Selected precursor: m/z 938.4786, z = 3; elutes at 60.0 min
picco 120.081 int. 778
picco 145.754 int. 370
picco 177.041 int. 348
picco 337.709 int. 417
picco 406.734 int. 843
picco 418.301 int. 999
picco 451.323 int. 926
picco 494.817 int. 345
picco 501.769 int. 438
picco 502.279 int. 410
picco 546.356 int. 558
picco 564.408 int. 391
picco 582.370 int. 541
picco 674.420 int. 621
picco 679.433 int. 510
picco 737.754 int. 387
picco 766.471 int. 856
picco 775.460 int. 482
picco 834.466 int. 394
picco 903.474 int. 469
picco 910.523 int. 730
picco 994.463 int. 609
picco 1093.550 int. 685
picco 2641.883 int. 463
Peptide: [TMTpro]-LQQC[Carbamidomethyl]C[Carbamidomethyl]VLFDFMDSVSDLK[TMTpro] 99%
Modifications: a TMTpro tag on the N-terminus, carbamidomethylation on C4, carbamidomethylation on C5 and a TMTpro tag on K18
Chemical formula: C111[13C]14H199N25[15N]4O37S3
Precursor mass error: +1.6 ppm
Bond coverage: 8 of 17
Observed mass: 2812.414 Da
Annotation: immonium F 120.081, b1 418.301, y1 451.323, b2 546.356, y2 564.408, b3 674.420, y3 679.433, y4 766.471, b6 1093.550

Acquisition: The sample comes from Mus musculus. Conditions of this sample: material: medial prefrontal cortex. Proteins were proteolysed with trypsin. Spectra from Orbitrap Fusion Lumos.